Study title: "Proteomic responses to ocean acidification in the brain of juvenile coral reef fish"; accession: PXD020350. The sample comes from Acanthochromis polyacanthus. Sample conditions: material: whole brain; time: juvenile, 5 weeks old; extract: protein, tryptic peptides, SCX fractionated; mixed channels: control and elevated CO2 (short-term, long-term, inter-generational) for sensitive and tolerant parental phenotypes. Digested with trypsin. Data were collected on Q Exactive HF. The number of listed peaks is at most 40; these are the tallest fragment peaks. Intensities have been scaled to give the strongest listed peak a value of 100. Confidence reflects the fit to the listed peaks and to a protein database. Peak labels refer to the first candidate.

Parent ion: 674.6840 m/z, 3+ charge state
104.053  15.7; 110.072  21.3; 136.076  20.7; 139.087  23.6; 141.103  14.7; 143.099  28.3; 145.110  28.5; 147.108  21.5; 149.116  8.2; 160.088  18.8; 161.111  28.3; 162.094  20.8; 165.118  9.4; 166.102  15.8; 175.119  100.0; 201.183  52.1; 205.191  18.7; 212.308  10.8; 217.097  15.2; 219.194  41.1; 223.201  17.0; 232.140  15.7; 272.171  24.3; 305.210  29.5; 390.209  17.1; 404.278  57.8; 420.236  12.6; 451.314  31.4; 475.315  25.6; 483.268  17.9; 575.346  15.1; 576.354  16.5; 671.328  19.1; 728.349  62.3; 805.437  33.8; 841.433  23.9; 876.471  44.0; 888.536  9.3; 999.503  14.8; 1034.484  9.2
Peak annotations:
175.119  y1 +R
272.171  y2 +P
483.268  y5 +GGP
671.328  y7 +GM
728.349  y8 +G
841.433  y9 +I
999.503  y11 +SA
404.278  b1 +[iTRAQ8plex]-V
475.315  b2 +A
805.437  b5 +TND
876.471  b6 +A
104.053  imm M
305.210  intact tag
Matches:
- [iTRAQ8plex]-VATNDAFSAIGGMGGPPR | 0.99
Mods: an iTRAQ 8-plex tag on the N-terminus | Calculated mass: 2021.0307 Da